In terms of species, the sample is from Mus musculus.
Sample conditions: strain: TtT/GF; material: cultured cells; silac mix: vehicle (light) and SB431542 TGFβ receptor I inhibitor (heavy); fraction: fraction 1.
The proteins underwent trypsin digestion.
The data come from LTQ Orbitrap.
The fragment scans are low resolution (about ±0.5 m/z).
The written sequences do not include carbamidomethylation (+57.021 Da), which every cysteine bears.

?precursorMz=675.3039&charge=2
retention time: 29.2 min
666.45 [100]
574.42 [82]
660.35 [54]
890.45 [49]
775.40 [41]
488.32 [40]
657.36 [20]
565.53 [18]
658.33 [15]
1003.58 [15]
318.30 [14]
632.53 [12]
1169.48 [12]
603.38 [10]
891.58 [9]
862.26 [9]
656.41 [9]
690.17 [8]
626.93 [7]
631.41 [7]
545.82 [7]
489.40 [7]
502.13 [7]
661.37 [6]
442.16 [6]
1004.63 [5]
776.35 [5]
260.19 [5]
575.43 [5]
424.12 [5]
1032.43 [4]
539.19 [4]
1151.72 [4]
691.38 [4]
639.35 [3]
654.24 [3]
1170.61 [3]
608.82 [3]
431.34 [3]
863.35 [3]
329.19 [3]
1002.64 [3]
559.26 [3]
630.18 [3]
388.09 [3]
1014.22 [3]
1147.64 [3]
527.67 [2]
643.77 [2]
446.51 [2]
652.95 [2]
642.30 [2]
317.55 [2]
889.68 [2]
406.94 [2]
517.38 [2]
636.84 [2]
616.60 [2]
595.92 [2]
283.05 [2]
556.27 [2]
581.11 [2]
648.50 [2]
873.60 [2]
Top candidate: SDGSLDDGDGIHR(+6)
Chance of being right: 99%
Modifications: a heavy SILAC label on R13; Calculated monoisotopic mass: 1348.5951 Da; Precursor error: -1.3 ppm; Explained intensity: 77%; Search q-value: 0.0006; Species: Mus musculus; Precursor neutral mass: 1348.593 Da; Residues the ladder does not order: S1-D2
Annotation:
666.45 [100] = parent-H2O^2
574.42 [82] = y11^2
660.35 [54] = y6
890.45 [49] = y8
775.40 [41] = y7
488.32 [40] = y4
657.36 [20] = unassigned
565.53 [18] = y11-H2O^2
658.33 [15] = unassigned
1003.58 [15] = y9
318.30 [14] = y2
632.53 [12] = unassigned
1169.48 [12] = b12
603.38 [10] = y5
891.58 [9] = y8 13C
862.26 [9] = b9
656.41 [9] = unassigned
690.17 [8] = b7
626.93 [7] = unassigned
631.41 [7] = unassigned
545.82 [7] = y10^2
489.40 [7] = y4 13C
502.13 [7] = unassigned
661.37 [6] = y6 13C
442.16 [6] = b5-H2O
1004.63 [5] = y9 13C
776.35 [5] = y7 13C
260.19 [5] = b3
575.43 [5] = unassigned
424.12 [5] = unassigned
1032.43 [4] = b11
539.19 [4] = unassigned
1151.72 [4] = unassigned
691.38 [4] = unassigned
639.35 [3] = unassigned
654.24 [3] = unassigned
1170.61 [3] = b12 13C
608.82 [3] = unassigned
431.34 [3] = y3
863.35 [3] = b9 13C
329.19 [3] = b4-H2O
1002.64 [3] = unassigned
559.26 [3] = unassigned
630.18 [3] = unassigned
388.09 [3] = unassigned
1014.22 [3] = unassigned
1147.64 [3] = y11
527.67 [2] = unassigned
643.77 [2] = unassigned
446.51 [2] = unassigned
652.95 [2] = unassigned
642.30 [2] = y6-H2O
317.55 [2] = unassigned
889.68 [2] = unassigned
406.94 [2] = unassigned
517.38 [2] = unassigned
636.84 [2] = unassigned
616.60 [2] = unassigned
595.92 [2] = unassigned
283.05 [2] = unassigned
556.27 [2] = unassigned
581.11 [2] = unassigned
648.50 [2] = unassigned
873.60 [2] = unassigned